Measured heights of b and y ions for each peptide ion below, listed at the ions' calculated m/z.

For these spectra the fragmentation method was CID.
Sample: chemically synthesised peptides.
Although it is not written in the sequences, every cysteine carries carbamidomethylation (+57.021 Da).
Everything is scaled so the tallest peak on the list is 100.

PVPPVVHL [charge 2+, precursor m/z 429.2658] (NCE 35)
	(197.128, 31.0) b2
	(331.205, 100.0) y6^2
	(363.719, 6.0) b7^2
	(564.350, 2.0) y5
	(661.403, 89.0) y6

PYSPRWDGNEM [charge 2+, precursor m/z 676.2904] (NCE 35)
	(261.123, 37.3) b2
	(279.101, 14.9) y2
	(301.158, 6.0) b5^2
	(348.155, 31.3) b3
	(393.144, 7.5) y3
	(394.198, 3.0) b6^2
	(445.208, 4.5) b4
	(450.165, 7.5) y4
	(451.711, 7.5) b7^2
	(454.190, 4.5) y7^2
	(480.222, 3.0) b8^2
	(502.716, 9.0) y8^2
	(537.244, 34.3) b9^2
	(546.232, 6.0) y9^2
	(565.192, 4.5) y5
	(601.309, 100.0) b5
	(627.764, 25.4) y10^2
	(751.272, 6.0) y6
	(787.389, 14.9) b6
	(902.416, 59.7) b7
	(907.373, 7.5) y7
	(959.437, 9.0) b8
	(1004.425, 61.2) y8
	(1073.480, 29.9) b9
	(1091.458, 98.5) y9
	(1202.522, 6.0) b10
	(1254.521, 10.4) y10

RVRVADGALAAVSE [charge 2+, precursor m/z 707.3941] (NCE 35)
	(235.092, 4.0) y2
	(256.177, 2.0) b2
	(377.720, 2.0) b7^2
	(405.198, 7.0) y4
	(412.278, 4.0) b3
	(413.238, 10.0) b8^2
	(469.780, 19.0) b9^2
	(476.235, 2.0) y5
	(505.299, 45.0) b10^2
	(511.346, 3.0) b4
	(540.817, 100.0) b11^2
	(579.809, 2.0) y12^2
	(582.383, 10.0) b5
	(589.319, 4.0) y6
	(590.352, 61.0) b12^2
	(633.867, 31.0) b13^2
	(697.410, 38.0) b6
	(717.378, 5.0) y8
	(754.432, 5.0) b7
	(825.469, 3.0) b8
	(832.405, 1.0) y9
	(903.442, 2.0) y10
	(938.553, 2.0) b9
	(1002.510, 1.0) y11
	(1009.590, 3.0) b10
	(1080.627, 4.0) b11
	(1158.611, 1.0) y12
	(1257.680, 3.0) y13
	(1266.728, 1.0) b13

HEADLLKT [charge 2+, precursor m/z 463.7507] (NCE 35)
	(248.160, 11.0) y2
	(267.109, 11.0) b2
	(361.245, 1.0) y3
	(395.221, 1.0) y7^2
	(404.222, 5.0) b7^2
	(453.173, 16.0) b4
	(474.329, 9.0) y4
	(566.257, 13.0) b5
	(589.356, 1.0) y5
	(660.393, 13.0) y6
	(679.341, 100.0) b6
	(789.435, 8.0) y7
	(807.436, 7.0) b7

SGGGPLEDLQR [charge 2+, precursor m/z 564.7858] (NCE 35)
	(175.119, 11.0) y1
	(202.082, 2.0) b3
	(259.104, 17.0) b4
	(303.178, 22.0) y2
	(356.156, 2.0) b5
	(416.262, 25.0) y3
	(435.738, 100.0) y7^2
	(464.248, 43.0) y8^2
	(469.241, 19.0) b6
	(492.759, 59.0) y9^2
	(521.270, 15.0) y10^2
	(531.289, 99.0) y4
	(598.283, 21.0) b7
	(660.331, 80.0) y5
	(713.310, 14.0) b8
	(773.415, 12.0) y6
	(826.394, 10.0) b9
	(870.468, 64.0) y7
	(927.489, 11.0) y8
	(954.453, 15.0) b10
	(984.511, 5.0) y9

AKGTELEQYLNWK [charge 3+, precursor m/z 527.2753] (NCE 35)
	(200.139, 10.0) b2
	(244.129, 1.0) b5^2
	(280.663, 5.0) y4^2
	(300.671, 5.0) b6^2
	(333.192, 23.0) y2
	(358.208, 6.0) b4
	(362.195, 26.0) y5^2
	(365.193, 31.0) b7^2
	(426.224, 52.0) y6^2
	(429.222, 50.0) b8^2
	(447.235, 68.0) y3
	(487.251, 20.0) b5
	(490.745, 18.0) y7^2
	(510.753, 58.0) b9^2
	(547.287, 8.0) y8^2
	(560.319, 89.0) y4
	(567.295, 34.0) b10^2
	(600.335, 31.0) b6
	(611.809, 4.0) y9^2
	(624.317, 20.0) b11^2
	(662.333, 2.0) y10^2
	(690.843, 12.0) y11^2
	(717.357, 13.0) b12^2
	(723.382, 100.0) y5
	(729.378, 45.0) b7
	(851.441, 44.0) y6
	(857.436, 17.0) b8
	(980.484, 3.0) y7
	(1020.500, 5.0) b9

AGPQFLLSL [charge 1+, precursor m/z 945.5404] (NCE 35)
	(501.246, 8.0) b5
	(592.370, 2.0) y5
	(614.330, 32.0) b6
	(727.414, 100.0) b7
	(814.446, 39.0) b8
	(817.482, 12.0) y7

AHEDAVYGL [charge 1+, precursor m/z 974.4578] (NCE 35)
	(338.146, 2.0) b3
	(352.187, 1.0) y3
	(453.173, 5.0) b4
	(524.210, 18.0) b5
	(623.278, 88.0) b6
	(766.362, 3.0) y7
	(786.342, 100.0) b7
	(843.363, 31.0) b8

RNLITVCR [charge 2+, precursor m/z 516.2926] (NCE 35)
	(175.119, 31.0) y1
	(271.151, 10.0) b2
	(335.150, 9.0) y2
	(349.221, 1.0) b6^2
	(384.235, 11.0) b3
	(434.218, 10.0) y3
	(438.242, 2.0) y7^2
	(497.319, 48.0) b4
	(535.266, 32.0) y4
	(598.367, 30.0) b5
	(648.350, 33.0) y5
	(697.436, 91.0) b6
	(761.434, 47.0) y6
	(857.466, 59.0) b7
	(875.477, 100.0) y7

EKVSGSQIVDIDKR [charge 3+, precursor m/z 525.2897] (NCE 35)
	(152.111, 1.0) y2^2
	(175.119, 2.0) y1
	(222.626, 5.0) b4^2
	(266.166, 4.0) y4^2
	(303.214, 18.0) y2
	(323.680, 3.0) y5^2
	(357.213, 3.0) b3
	(373.214, 6.0) y6^2
	(418.241, 3.0) y3
	(429.756, 3.0) y7^2
	(531.325, 3.0) y4
	(537.301, 2.0) y9^2
	(565.812, 11.0) y10^2
	(609.328, 35.0) y11^2
	(636.328, 6.0) b12^2
	(646.352, 18.0) y5
	(658.862, 100.0) y12^2
	(700.375, 1.0) b13^2
	(722.910, 1.0) y13^2
	(745.420, 12.0) y6
	(829.441, 1.0) b8
	(858.504, 2.0) y7

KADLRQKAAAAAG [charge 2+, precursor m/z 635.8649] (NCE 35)
	(315.166, 7.0) b3
	(356.709, 1.0) b6^2
	(456.275, 2.0) b8^2
	(478.785, 9.0) y10^2
	(491.793, 11.0) b9^2
	(527.312, 29.0) b10^2
	(536.299, 5.0) y11^2
	(559.320, 1.0) y7
	(562.830, 74.0) b11^2
	(571.817, 6.0) y12^2
	(584.352, 11.0) b5
	(598.349, 100.0) b12^2
	(687.378, 4.0) y8
	(712.410, 2.0) b6
	(840.505, 6.0) b7
	(843.480, 1.0) y9
	(911.542, 5.0) b8
	(956.564, 14.0) y10
	(982.579, 4.0) b9
	(1053.616, 2.0) b10
	(1071.591, 2.0) y11